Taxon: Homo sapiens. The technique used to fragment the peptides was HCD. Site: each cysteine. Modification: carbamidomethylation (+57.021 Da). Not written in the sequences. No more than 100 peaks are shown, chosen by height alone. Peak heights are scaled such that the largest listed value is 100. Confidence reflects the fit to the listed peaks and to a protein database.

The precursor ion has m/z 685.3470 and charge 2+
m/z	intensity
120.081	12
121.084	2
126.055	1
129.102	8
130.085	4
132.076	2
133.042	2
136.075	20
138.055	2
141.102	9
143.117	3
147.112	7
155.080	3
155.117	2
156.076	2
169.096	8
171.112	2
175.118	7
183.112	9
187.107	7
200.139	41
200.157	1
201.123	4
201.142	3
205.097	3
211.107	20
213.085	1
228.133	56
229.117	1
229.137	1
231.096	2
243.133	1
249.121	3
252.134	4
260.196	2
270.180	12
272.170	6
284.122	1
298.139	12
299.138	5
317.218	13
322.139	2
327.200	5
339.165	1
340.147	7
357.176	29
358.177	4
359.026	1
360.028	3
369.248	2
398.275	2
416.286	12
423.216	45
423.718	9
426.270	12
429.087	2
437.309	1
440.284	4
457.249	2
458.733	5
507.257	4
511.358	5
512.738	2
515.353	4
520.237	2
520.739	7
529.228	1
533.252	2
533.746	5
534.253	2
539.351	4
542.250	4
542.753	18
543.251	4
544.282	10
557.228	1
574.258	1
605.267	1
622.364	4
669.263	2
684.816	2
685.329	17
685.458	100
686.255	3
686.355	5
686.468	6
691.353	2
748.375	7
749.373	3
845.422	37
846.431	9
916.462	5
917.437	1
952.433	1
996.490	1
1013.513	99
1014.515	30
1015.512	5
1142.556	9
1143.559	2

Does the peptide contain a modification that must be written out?
No modification to report.

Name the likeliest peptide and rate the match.
NLEPAPGFSANPR
Confidence in the match: confident, 99%

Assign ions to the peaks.
y10	1013.513
b2	228.133
y8 2+	423.216
a2	200.139
y8	845.422
y10 isotope	1014.515
b3	357.176
b2-NH3	211.107
Imm-F	120.081
EPA internal	298.139
y5	544.282
y8 2+ isotope	423.718
y11	1142.556
PA-CO internal	141.102
y8 isotope	846.431
PA internal	169.096
y7	748.375
b3-NH3	340.147
y1	175.118
y2	272.170
y9	916.462
y10 2nd isotope	1015.512
y9 2+	458.733
y10 2+	507.257
b3 isotope	358.177
PG internal	155.080
y7 isotope	749.373
a2 isotope	201.142
GF internal	205.097
y6	691.353
Imm-F isotope	121.084
y4	457.249
y11 isotope	1143.559
b3-H2O	339.165
PGFSAN internal	574.258
LE internal	243.133
b2 isotope	229.137
y10-NH3	996.490

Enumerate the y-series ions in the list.
y1, y2, y4, y5, y6, y7, y8, y9, y10 and y11.

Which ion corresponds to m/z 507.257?
The identity of the m/z 507.257 peak is y10 2+: the last 10 residues (PAPGFSANPR), charge 2+.

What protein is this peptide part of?
Cartilage intermediate layer protein 2 (CILP2, Q8IUL8), residues 764 to 776.

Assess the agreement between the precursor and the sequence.
From the calculated m/z, 685.3466, an error of +0.6 ppm follows.